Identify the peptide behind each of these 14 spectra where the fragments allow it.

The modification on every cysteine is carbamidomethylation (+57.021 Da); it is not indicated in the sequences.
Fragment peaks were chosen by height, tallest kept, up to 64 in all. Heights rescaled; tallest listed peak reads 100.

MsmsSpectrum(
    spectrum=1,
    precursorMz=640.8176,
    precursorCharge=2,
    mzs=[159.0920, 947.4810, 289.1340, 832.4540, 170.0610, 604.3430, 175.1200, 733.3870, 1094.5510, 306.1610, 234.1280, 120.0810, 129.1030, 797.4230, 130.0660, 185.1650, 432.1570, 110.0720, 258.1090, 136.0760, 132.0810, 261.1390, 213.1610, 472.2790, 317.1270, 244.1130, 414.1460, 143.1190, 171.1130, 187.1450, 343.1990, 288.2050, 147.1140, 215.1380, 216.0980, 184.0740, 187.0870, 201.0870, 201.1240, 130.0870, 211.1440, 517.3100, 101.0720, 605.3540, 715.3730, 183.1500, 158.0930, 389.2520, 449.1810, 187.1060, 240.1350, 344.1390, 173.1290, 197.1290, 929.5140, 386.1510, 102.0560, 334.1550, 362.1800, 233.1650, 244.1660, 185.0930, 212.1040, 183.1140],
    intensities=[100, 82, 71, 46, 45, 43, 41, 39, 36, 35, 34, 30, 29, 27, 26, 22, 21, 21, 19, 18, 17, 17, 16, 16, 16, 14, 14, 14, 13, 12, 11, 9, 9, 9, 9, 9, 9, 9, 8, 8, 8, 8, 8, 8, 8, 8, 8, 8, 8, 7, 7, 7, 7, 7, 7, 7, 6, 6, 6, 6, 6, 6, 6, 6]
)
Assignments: immonium W 159.0920 | y8 947.4810 | y7 832.4540 | y5 604.3430 | y1 175.1200 | y6 733.3870 | y9 1094.5510 | a2 306.1610 | immonium F 120.0810 | int(TL-CO) 187.1450 | int(QTL) 343.1990 | y2 288.2050 | int(TL) 215.1380 | int(SQ) 216.0980 | y4 517.3100 | immonium Q 101.0720 | y6-H2O 715.3730 | y1-NH3 158.0930 | y3 389.2520 | b3 449.1810 | int(TL-H2O) 197.1290 | immonium E 102.0560 | b2 334.1550
Matches:
  WFDVESQTLR (confidence 0.99)
Mods: none
Monoisotopic mass: 1279.6197 Da
Precursor error: +0.7 ppm
Share of listed intensity explained: 48%
Source protein: ubiquitinyl hydrolase 1 (NCU03797, Q1K7H3)
Organism: Neurospora crassa
Neutral mass: 1279.621 Da

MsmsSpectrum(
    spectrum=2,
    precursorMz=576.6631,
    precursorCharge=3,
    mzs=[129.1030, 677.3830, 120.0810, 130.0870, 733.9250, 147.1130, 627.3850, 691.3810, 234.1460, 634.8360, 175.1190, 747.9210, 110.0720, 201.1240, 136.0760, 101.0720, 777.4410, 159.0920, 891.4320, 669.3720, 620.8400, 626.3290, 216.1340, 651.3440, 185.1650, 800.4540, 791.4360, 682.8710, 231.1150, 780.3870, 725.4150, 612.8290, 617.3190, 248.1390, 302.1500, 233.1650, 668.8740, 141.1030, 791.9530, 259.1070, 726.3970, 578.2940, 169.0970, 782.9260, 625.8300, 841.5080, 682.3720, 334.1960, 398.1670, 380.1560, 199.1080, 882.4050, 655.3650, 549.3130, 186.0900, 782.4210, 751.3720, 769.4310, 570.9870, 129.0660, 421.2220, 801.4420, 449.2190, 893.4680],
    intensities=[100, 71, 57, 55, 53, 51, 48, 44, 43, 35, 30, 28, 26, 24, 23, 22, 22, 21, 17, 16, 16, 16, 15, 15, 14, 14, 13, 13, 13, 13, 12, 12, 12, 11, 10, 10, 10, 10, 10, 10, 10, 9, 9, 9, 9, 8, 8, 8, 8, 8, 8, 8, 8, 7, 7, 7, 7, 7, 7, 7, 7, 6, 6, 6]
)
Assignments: y1-H2O 129.1030 | immonium F 120.0810 | y1-NH3 130.0870 | y1 147.1130 | b11++ 691.3810 | y2 234.1460 | b10++ 634.8360 | b12++ 747.9210 | int(LS) 201.1240 | a1 101.0720 | immonium W 159.0920 | b10-NH3++ 626.3290 | y2-H2O 216.1340 | y13++ 800.4540 | b13++ 791.4360 | b11-NH3++ 682.8710 | a2 248.1390 | int(PA-CO) 141.1030 | y13-NH3++ 791.9530 | b2-NH3 259.1070 | int(PA) 169.0970 | b13-NH3++ 782.9260 | b10-H2O++ 625.8300 | b11-H2O++ 682.3720 | parent-NH3+++ 570.9870
Matches:
  QFQWRPRPATLLSK (confidence 0.90)
Mods: none
Monoisotopic mass: 1726.9631 Da
Precursor error: +2.5 ppm
Share of listed intensity explained: 52%
Source protein: Eukaryotic translation initiation factor 3 subunit B (prt-1, Q7S464)
Organism: Neurospora crassa
Neutral mass: 1726.967 Da

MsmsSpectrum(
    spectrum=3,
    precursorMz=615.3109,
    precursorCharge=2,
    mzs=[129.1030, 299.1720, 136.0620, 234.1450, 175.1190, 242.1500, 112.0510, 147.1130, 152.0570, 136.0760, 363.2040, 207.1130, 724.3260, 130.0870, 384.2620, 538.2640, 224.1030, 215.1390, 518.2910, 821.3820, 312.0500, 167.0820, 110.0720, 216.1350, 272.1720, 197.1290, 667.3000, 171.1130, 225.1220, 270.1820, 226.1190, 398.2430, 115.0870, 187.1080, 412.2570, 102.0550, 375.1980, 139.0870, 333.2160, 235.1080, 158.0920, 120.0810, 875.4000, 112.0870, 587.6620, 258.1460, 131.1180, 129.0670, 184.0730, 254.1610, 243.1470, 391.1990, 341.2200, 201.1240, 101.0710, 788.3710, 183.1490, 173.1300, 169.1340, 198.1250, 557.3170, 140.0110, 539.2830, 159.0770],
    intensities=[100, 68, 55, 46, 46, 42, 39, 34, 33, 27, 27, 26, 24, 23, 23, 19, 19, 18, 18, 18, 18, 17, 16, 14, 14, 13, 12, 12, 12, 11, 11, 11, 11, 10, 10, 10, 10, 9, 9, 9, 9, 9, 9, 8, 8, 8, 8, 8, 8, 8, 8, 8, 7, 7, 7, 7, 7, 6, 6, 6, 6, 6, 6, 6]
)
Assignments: y1-H2O 129.1030 | y2 234.1450 | y1 147.1130 | y1-NH3 130.0870 | y2-H2O 216.1350 | b2-NH3 226.1190 | y3 333.2160 | b2 243.1470
Matches:
  KNS[+79.9663]SSLSLVSK (confidence 0.30)
  KNSS[+79.9663]SLSLVSK (confidence 0.25)
  KNSSS[+79.9663]LSLVSK (confidence 0.20)
  KNSSSLS[+79.9663]LVSK (confidence 0.15)
Positional isomers that this scan does not fully resolve.
Source protein: non-specific serine/threonine protein kinase (stk-30, Q7RX41)
Organism: Neurospora crassa
Neutral mass: 1228.607 Da

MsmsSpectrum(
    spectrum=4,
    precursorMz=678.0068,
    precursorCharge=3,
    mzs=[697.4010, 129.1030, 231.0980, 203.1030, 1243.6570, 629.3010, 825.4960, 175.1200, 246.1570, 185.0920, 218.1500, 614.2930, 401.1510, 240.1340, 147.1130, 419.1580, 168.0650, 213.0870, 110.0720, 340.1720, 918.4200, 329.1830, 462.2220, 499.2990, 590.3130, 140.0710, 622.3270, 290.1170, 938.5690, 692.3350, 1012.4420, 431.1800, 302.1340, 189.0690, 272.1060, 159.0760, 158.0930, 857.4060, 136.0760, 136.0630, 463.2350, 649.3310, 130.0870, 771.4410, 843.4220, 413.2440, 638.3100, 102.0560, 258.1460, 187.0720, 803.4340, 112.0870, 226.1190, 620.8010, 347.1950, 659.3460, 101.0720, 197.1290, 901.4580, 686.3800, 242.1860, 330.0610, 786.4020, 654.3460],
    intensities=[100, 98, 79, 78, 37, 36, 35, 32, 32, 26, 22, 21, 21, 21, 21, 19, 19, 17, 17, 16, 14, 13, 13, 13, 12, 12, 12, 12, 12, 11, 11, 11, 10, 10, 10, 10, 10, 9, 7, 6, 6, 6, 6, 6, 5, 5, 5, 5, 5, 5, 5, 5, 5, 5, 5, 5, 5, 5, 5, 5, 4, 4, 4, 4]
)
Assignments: y1-H2O 129.1030 | b2 231.0980 | a2 203.1030 | y11 1243.6570 | y2 218.1500 | y1 147.1130 | b2-H2O 213.0870 | y3-H2O 329.1830 | y4 462.2220 | y5 590.3130 | y11++ 622.3270 | int(ETEA) 431.1800 | int(TEA) 302.1340 | y1-NH3 130.0870 | b15++ 843.4220 | immonium E 102.0560 | y7 803.4340 | y3 347.1950 | y16++ 901.4580 | y12++ 686.3800 | y14++ 786.4020 | int(PTLENV) 654.3460
Matches:
  TETEAEKPTLENVKDEAK (confidence 0.99)
Mods: none
Monoisotopic mass: 2031.0008 Da
Precursor error: -1.1 ppm
Share of listed intensity explained: 43%
Source protein: Altered inheritance of mitochondria protein 21 (NCU04757, Q7S696)
Organism: Neurospora crassa
Neutral mass: 2030.999 Da

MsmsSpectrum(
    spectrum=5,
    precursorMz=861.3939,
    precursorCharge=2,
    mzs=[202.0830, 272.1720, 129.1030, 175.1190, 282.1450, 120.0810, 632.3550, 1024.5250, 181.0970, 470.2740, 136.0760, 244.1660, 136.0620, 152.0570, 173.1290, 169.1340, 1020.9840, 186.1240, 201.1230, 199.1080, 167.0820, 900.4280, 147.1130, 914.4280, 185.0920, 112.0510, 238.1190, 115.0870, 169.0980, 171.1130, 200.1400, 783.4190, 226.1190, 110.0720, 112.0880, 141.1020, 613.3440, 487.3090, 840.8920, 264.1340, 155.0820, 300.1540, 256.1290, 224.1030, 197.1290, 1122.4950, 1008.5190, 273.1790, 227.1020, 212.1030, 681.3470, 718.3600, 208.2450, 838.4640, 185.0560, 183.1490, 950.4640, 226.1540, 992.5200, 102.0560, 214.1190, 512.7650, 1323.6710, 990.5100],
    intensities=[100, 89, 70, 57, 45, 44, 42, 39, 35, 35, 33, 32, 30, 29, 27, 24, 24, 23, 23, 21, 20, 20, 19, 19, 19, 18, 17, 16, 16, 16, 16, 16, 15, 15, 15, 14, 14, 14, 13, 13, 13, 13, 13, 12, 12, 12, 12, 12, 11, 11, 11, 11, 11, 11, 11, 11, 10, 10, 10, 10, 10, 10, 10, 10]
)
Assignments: b2 202.0830 | y2 272.1720 | y1 175.1190 | int(PTT-H2O) 282.1450 | immonium F 120.0810 | y10-H3PO4 1024.5250 | y4 470.2740 | int(TPG-H2O) 238.1190 | y7-H3PO4 783.4190 | immonium R-NH3 112.0880 | int(PTT) 300.1540 | int(TPG) 256.1290 | y10 1122.4950 | b2-NH3 185.0560 | y10-H3PO4++ 512.7650 | y13-H3PO4 1323.6710
Matches:
  SNVPTTPGSPFS[+79.9663]PTPR (confidence 0.75)
  SNVPTTPGS[+79.9663]PFSPTPR (confidence 0.10)
Positional isomers that this scan does not fully resolve.
Source protein: Ima1 N-terminal domain-containing protein (NCU03345, Q1K524)
Organism: Neurospora crassa
Neutral mass: 1720.773 Da

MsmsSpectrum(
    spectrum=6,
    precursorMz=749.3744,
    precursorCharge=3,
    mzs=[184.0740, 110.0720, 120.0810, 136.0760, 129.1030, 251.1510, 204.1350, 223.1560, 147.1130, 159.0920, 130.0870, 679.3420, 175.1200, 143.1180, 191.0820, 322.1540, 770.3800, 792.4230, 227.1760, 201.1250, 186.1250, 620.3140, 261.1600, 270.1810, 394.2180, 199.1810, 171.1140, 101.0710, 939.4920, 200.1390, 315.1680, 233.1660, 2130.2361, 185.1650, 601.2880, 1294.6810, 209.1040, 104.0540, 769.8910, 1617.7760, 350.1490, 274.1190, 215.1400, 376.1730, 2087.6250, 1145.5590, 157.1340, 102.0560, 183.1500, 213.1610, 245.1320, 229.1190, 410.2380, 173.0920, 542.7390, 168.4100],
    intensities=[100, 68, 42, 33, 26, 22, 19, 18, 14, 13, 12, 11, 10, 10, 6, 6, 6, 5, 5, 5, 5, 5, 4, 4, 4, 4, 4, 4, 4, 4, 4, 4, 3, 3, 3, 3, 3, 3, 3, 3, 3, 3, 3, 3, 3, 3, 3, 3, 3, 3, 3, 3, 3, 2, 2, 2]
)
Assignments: immonium H 110.0720 | immonium F 120.0810 | immonium Y 136.0760 | y1-H2O 129.1030 | b2 251.1510 | y2 204.1350 | a2 223.1560 | y1 147.1130 | y1-NH3 130.0870 | b6 679.3420 | b7 792.4230 | int(LD-CO) 201.1250 | y2-H2O 186.1250 | b10++ 620.3140 | int(IF) 261.1600 | b8 939.4920 | y3-H2O 315.1680 | int(IF-CO) 233.1660 | int(HA) 209.1040 | immonium M 104.0540 | b13++ 769.8910 | int(MML) 376.1730 | immonium E 102.0560 | int(ML) 245.1320 | int(LD) 229.1190
Matches:
  HLEALDIFYHAIDMMLEGK (confidence 0.90)
Mods: none
Monoisotopic mass: 2245.0911 Da
Precursor error: +4.5 ppm
Share of listed intensity explained: 58%
Source protein: S-adenosyl-L-methionine-dependent methyltransferase (NCU06478, Q7RYJ6)
Organism: Neurospora crassa
Neutral mass: 2245.101 Da

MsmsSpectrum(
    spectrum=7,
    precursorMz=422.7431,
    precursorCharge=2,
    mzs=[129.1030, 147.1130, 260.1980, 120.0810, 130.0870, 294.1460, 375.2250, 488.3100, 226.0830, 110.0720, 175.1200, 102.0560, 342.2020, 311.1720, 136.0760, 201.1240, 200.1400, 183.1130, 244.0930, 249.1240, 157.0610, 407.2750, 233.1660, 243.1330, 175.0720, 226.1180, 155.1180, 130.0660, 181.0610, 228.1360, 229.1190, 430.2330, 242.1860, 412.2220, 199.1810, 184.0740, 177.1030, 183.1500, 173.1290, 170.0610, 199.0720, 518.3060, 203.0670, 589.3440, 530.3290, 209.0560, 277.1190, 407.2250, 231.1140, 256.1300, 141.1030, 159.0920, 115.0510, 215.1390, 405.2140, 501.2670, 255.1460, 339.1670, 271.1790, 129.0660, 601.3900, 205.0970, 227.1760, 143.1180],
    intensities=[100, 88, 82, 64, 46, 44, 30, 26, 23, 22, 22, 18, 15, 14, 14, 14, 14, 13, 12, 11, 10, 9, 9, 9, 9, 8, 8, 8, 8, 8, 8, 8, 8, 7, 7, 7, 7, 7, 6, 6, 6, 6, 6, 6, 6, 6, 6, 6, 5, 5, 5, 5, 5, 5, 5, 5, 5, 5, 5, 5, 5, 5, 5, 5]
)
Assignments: y1-H2O 129.1030 | y1 147.1130 | y2 260.1980 | y1-NH3 130.0870 | y3 375.2250 | y4 488.3100 | b2-H2O 226.0830 | a1 102.0560 | int(ILD) 342.2020 | b2 244.0930 | y2-H2O 242.1860 | b3-H2O 339.1670 | y5 601.3900
Matches:
  ENILDLK (confidence 0.99)
Mods: none
Monoisotopic mass: 843.4702 Da
Precursor error: +1.7 ppm
Share of listed intensity explained: 48%
Source protein: U6 snRNP-associated protein Lsm7 (NCU01930, Q7SDP3)
Organism: Neurospora crassa
Neutral mass: 843.472 Da

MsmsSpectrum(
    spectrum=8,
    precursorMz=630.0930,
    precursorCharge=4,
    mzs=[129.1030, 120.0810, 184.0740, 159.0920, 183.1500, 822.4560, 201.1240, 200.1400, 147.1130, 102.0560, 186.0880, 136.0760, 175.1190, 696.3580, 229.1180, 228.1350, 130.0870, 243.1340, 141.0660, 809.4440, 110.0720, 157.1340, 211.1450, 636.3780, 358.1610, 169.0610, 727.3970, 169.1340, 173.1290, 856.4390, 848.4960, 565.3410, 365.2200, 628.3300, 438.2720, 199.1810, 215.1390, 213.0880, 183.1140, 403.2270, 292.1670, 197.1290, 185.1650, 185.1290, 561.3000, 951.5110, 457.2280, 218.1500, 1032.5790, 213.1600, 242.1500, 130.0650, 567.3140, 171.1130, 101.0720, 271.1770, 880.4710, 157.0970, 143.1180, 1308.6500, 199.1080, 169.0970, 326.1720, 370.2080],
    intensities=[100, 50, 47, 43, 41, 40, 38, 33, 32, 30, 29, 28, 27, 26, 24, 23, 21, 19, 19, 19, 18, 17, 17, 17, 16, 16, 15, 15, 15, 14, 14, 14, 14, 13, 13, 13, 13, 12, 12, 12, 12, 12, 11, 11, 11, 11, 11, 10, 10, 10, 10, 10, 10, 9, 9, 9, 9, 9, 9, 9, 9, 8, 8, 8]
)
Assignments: y1-H2O 129.1030 | y1 147.1130 | immonium E 102.0560 | b2 186.0880 | immonium Y 136.0760 | y5 696.3580 | y1-NH3 130.0870 | y6 809.4440 | b2-NH3 169.0610 | y3 438.2720 | y8 951.5110 | y4 567.3140 | y7 880.4710
Matches:
  ANNLDLEVIKVDLEAAIEEYKK (confidence 0.90)
Mods: none
Monoisotopic mass: 2516.3374 Da
Precursor error: +2.2 ppm
Share of listed intensity explained: 28%
Source protein: Elongation factor 1-gamma (NCU03826, Q7S7R7)
Organism: Neurospora crassa
Neutral mass: 2516.343 Da

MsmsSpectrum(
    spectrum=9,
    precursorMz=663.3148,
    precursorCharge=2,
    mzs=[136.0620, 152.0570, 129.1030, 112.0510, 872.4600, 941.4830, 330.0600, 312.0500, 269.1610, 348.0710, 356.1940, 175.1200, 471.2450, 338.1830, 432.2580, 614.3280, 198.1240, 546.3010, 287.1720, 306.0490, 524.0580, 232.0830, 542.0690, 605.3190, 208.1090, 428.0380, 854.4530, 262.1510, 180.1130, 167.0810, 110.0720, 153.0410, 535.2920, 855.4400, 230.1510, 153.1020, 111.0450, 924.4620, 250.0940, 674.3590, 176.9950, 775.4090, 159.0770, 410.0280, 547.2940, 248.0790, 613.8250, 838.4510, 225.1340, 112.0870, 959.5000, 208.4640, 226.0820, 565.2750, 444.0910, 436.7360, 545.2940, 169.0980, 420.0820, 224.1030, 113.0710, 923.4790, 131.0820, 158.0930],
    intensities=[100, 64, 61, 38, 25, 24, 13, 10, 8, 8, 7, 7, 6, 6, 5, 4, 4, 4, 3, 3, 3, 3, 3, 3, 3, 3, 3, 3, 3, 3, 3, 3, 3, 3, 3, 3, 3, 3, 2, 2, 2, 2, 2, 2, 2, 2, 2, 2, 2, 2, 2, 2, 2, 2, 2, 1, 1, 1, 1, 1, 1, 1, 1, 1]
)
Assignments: y8 872.4600 | y9-H3PO4 941.4830 | b3-H2O 269.1610 | b4-H3PO4 356.1940 | y1 175.1200 | y9-H3PO4++ 471.2450 | y4 432.2580 | parent-H3PO4++ 614.3280 | y5 546.3010 | b3 287.1720 | y8-H2O 854.4530 | y2 262.1510 | y10-H3PO4++ 535.2920 | y8-NH3 855.4400 | y6 674.3590 | y7 775.4090 | b2 159.0770 | immonium R-NH3 112.0870 | y8++ 436.7360 | a2 131.0820 | y1-NH3 158.0930
Matches:
  GTKS[+79.9663]PTQNGLSR (confidence 0.99)
Mods: phosphorylation on S4
Monoisotopic mass: 1324.6136 Da
Precursor error: +1.1 ppm
Share of listed intensity explained: 24%
Source protein: Acetyl-coenzyme A transporter 1 (NCU09101, Q7SFP9)
Organism: Neurospora crassa
Neutral mass: 1324.615 Da

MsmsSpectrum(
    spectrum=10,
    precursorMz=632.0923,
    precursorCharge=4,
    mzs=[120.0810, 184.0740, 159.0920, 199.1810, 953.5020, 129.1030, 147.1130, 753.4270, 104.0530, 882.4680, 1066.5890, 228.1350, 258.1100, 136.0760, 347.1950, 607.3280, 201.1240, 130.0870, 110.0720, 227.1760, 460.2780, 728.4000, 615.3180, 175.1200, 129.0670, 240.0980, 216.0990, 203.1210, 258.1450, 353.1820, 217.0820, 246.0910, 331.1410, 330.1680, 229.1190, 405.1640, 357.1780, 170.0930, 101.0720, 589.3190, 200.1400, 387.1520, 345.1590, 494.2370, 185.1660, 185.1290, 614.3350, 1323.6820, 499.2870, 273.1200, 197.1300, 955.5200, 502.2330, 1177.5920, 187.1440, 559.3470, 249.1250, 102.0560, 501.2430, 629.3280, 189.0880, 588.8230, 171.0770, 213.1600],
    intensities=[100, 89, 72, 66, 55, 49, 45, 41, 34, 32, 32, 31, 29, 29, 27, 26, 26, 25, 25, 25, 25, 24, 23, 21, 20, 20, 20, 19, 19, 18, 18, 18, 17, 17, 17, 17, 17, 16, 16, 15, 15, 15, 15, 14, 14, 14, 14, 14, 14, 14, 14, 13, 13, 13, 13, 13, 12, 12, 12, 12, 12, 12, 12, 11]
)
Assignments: immonium F 120.0810 | a2 199.1810 | y9 953.5020 | y1-H2O 129.1030 | y1 147.1130 | y7 753.4270 | immonium M 104.0530 | y8 882.4680 | y10 1066.5890 | int(LN) 228.1350 | int(EQ) 258.1100 | y3 347.1950 | int(VE-CO) 201.1240 | y1-NH3 130.0870 | immonium H 110.0720 | b2 227.1760 | y4 460.2780 | b7-NH3 728.4000 | int(EQ-H2O) 240.0980 | int(NT) 216.0990 | y2-H2O 258.1450 | int(NM) 246.0910 | y3-NH3 330.1680 | int(VE) 229.1190 | int(VEQ) 357.1780 | immonium Q 101.0720 | y11-NH3++ 589.3190 | int(LN-CO) 200.1400 | int(NMV) 345.1590 | int(VL-CO) 185.1660 | int(LA) 185.1290 | y12 1323.6820 | b5 499.2870 | int(GNT) 273.1200 | b9-NH3 955.5200 | y5 559.3470 | int(TF) 249.1250 | immonium E 102.0560 | b6-NH3 629.3280 | y11-H2O++ 588.8230 | int(VL) 213.1600
Matches:
  LIGNTFVLNMVEQLAEGHVLAEK (confidence 0.99)
Mods: none
Monoisotopic mass: 2524.3359 Da
Precursor error: +1.6 ppm
Share of listed intensity explained: 67%
Source protein: 6-phosphogluconate dehydrogenase 2 (NCU11370, A7UX45)
Organism: Neurospora crassa
Neutral mass: 2524.340 Da

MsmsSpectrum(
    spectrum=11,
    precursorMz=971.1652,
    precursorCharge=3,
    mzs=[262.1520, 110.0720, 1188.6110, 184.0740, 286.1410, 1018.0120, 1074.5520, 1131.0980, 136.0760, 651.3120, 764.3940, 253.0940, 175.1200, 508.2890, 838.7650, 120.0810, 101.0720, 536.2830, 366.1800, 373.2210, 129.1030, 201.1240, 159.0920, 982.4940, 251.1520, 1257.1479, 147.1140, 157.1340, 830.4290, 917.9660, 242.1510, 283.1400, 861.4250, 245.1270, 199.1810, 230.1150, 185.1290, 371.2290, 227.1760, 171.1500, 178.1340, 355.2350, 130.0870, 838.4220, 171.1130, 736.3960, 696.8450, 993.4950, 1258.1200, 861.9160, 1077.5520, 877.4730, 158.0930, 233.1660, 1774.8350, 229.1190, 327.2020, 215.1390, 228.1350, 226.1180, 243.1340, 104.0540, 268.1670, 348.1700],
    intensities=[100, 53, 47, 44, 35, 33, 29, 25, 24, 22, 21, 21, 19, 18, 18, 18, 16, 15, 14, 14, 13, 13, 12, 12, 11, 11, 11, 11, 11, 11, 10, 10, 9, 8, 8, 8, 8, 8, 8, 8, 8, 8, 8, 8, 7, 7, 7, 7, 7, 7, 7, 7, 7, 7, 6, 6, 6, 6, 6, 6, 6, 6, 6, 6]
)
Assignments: y2 262.1520 | immonium H 110.0720 | y21++ 1188.6110 | b3 286.1410 | y18++ 1018.0120 | y19++ 1074.5520 | y20++ 1131.0980 | immonium Y 136.0760 | b6 651.3120 | b7 764.3940 | int(HD) 253.0940 | y1 175.1200 | a5 508.2890 | b5 536.2830 | int(DLH) 366.1800 | int(IS) 201.1240 | y17++ 982.4940 | int(LH) 251.1520 | y22++ 1257.1479 | int(LA-CO) 157.1340 | y8 830.4290 | y16++ 917.9660 | y15++ 861.4250 | y2-NH3 245.1270 | int(LL-CO) 199.1810 | int(LA) 185.1290 | int(LL) 227.1760 | b2 171.1130 | a7 736.3960 | y12++ 696.8450 | y9 993.4950 | b10 1077.5520 | b8 877.4730 | y1-NH3 158.0930 | int(DL) 229.1190 | int(IT) 215.1390 | int(EI) 243.1340
Matches:
  LGDLHDLLAEISLENERYPAAITDSR (confidence 0.99)
Mods: none
Monoisotopic mass: 2910.4723 Da
Precursor error: +0.5 ppm
Share of listed intensity explained: 70%
Source protein: Histone H1-binding protein (NCU04238, Q1K7J7)
Organism: Neurospora crassa
Neutral mass: 2910.474 Da

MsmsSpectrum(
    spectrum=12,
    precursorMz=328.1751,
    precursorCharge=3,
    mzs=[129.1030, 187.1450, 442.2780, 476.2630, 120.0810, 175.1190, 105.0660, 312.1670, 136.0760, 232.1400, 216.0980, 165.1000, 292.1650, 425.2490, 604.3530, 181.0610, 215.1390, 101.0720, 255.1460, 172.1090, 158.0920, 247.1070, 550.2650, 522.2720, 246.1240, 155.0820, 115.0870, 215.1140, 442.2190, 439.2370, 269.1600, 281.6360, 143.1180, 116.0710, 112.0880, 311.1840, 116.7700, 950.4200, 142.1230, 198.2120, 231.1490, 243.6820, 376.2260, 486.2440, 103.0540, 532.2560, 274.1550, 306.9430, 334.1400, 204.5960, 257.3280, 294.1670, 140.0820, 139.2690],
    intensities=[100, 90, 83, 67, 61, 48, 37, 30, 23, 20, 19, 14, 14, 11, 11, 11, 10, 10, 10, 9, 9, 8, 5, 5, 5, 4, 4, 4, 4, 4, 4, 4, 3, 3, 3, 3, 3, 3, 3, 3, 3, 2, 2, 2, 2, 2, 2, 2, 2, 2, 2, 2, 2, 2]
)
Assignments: y4 476.2630 | immonium F 120.0810 | y1 175.1190 | y3-NH3 312.1670 | immonium Y 136.0760 | y2 232.1400 | b2 216.0980 | y3++ 165.1000 | y5 604.3530 | immonium Q 101.0720 | y1-NH3 158.0920 | y2-NH3 215.1140 | int(YKF) 439.2370 | immonium R-NH3 112.0880 | y3-H2O 311.1840 | y5-NH3++ 294.1670
Matches:
  SQYKFPGR (confidence 0.99)
Mods: none
Monoisotopic mass: 981.5032 Da
Precursor error: +0.3 ppm
Share of listed intensity explained: 41%
Source protein: 60S ribosomal protein L10 (NCU08964, Q7S7F0)
Organism: Neurospora crassa
Neutral mass: 981.503 Da

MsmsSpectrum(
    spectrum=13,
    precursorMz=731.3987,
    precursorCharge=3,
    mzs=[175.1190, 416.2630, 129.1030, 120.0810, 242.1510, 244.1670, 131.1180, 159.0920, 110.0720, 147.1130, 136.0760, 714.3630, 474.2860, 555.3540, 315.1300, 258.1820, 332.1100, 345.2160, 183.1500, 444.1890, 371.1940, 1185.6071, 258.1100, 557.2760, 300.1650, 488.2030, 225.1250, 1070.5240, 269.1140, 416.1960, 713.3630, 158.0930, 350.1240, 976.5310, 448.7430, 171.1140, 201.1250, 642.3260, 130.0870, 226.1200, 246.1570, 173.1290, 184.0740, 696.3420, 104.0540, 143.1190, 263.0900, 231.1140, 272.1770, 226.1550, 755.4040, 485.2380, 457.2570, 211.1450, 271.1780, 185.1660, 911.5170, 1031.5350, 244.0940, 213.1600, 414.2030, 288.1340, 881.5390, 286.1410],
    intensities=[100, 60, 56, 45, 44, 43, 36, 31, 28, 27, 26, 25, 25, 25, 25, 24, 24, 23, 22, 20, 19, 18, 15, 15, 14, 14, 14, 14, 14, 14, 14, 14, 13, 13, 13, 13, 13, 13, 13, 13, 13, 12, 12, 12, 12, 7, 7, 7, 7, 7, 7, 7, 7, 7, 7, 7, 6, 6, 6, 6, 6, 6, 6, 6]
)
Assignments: y1-H2O 129.1030 | b2 242.1510 | y2 244.1670 | immonium W 159.0920 | y1 147.1130 | y5 555.3540 | y3 345.2160 | int(QEW) 444.1890 | b3 371.1940 | int(EAG) 258.1100 | b4 557.2760 | b2-NH3 225.1250 | y1-NH3 130.0870 | y2-H2O 226.1550 | y16++ 911.5170 | y8 881.5390
Matches:
  LQEWIEAGRIDPTKPITPK (confidence 0.90)
Mods: none
Monoisotopic mass: 2191.2001 Da
Precursor error: -11.8 ppm
Share of listed intensity explained: 31%
Source protein: Large ribosomal subunit protein uL15m (mrpl10, Q7SB98)
Organism: Neurospora crassa
Neutral mass: 2191.174 Da

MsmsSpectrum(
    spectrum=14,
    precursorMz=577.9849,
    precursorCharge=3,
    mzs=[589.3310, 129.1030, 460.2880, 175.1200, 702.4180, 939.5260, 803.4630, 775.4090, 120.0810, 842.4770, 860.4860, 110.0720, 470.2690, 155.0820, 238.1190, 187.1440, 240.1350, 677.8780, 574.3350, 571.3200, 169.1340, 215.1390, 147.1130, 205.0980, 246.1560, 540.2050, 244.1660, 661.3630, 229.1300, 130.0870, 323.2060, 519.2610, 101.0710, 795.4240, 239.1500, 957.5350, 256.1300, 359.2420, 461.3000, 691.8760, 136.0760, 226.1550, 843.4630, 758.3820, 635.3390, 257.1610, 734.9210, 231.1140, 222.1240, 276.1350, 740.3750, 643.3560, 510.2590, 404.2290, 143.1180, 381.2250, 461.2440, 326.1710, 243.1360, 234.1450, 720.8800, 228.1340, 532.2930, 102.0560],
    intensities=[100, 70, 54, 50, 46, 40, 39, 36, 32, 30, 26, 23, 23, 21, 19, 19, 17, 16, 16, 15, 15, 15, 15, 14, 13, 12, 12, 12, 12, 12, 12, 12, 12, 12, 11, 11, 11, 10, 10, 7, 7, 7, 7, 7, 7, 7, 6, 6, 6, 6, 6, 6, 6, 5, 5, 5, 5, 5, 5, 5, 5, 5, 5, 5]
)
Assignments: y5 589.3310 | y4 460.2880 | y1 175.1200 | y6 702.4180 | y9-H2O 939.5260 | y7 803.4630 | b7 775.4090 | b2-H2O++ 120.0810 | y8-H2O 842.4770 | y8 860.4860 | y9-H2O++ 470.2690 | int(PG) 155.0820 | int(PGT-H2O) 238.1190 | int(TI-CO) 187.1440 | b2-NH3 240.1350 | b5 574.3350 | y5-H2O 571.3200 | int(TI) 215.1390 | int(FG) 205.0980 | y2 246.1560 | b6 661.3630 | y2-NH3 229.1300 | immonium Q 101.0710 | b2-H2O 239.1500 | y9 957.5350 | int(PGT) 256.1300 | y3 359.2420 | y8-NH3 843.4630 | b7-NH3 758.3820 | b2 257.1610 | b4-H2O++ 222.1240 | int(QF) 276.1350 | b6-H2O 643.3560 | b3 404.2290 | int(IE) 243.1360 | immonium E 102.0560
Matches:
  KQFGLSNPGTIETIAR (confidence 0.99)
Mods: none
Monoisotopic mass: 1730.9315 Da
Precursor error: +0.8 ppm
Share of listed intensity explained: 71%
Source protein: Mitochondrial import receptor subunit tom40 (tom40, P24391)
Organism: Neurospora crassa
Neutral mass: 1730.933 Da

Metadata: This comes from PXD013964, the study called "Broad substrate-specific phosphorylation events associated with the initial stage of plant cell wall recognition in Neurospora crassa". Taxonomy: Neurospora crassa. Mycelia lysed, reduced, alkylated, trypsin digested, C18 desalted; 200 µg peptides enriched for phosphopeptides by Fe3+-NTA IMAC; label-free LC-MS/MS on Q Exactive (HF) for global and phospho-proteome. Digestion enzyme: trypsin.